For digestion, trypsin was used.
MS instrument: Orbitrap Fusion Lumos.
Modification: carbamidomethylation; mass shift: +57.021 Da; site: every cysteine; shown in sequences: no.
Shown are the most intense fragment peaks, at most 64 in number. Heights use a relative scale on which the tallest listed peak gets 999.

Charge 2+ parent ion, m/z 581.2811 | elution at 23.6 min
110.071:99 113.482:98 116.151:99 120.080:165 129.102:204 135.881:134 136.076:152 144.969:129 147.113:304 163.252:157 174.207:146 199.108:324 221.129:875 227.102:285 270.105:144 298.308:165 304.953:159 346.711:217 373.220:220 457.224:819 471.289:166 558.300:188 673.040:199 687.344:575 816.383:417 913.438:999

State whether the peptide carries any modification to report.
No, none to report.

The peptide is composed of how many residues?
Length: 10 residues.

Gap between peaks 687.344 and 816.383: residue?
Gap: 129.039 | Match: glutamate (E) | Residue mass: 129.043

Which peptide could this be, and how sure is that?
  TFPEENAPTR (99%)

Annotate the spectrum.
ion	m/z
immonium F	120.080
internal-PT	199.108
a2	221.129
internal-PE	227.102
y3	373.220
y8^2	457.224
y5	558.300
y6	687.344
y7	816.383
y8	913.438